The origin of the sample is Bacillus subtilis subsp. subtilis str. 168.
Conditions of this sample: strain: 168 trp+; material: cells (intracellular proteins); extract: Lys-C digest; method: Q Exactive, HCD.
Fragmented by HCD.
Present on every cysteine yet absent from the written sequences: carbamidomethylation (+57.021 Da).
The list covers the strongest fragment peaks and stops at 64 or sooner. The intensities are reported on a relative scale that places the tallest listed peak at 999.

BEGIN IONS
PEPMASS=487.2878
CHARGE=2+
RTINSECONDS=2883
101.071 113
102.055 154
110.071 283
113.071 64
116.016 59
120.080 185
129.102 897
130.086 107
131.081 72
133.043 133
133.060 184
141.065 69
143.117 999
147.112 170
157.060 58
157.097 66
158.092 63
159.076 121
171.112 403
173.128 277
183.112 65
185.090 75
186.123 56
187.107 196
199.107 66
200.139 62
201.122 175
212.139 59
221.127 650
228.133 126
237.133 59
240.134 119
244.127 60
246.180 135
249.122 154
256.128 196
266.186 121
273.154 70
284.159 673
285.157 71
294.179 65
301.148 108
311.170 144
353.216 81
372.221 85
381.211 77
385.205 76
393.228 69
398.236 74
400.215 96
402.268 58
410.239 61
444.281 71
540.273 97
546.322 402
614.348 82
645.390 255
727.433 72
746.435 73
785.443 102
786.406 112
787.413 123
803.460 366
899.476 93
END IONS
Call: GLGTVGSGVVK
Confidence in the match: firm, 99%
Alternatives: nothing close
Backbone bonds with an ion: 7 of 10 | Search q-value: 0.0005 | From protein: Homoserine dehydrogenase (hom, P19582) | Specificity: one end was not made by the enzyme
Fragment assignments:
y(1)-H2O 129.102
y(1)-NH3 130.086
a(2) 143.117
y(1) 147.112
b(2) 171.112
a(3) 200.139
b(3) 228.133
internal-VGS 244.127
y(2) 246.180
internal-VGSG 301.148
b(4)-H2O 311.170
y(9)-H2O^2 393.228
y(4) 402.268
b(5)-H2O 410.239
y(6) 546.322
y(7) 645.390
y(8) 746.435
y(9)-H2O 785.443
y(9) 803.460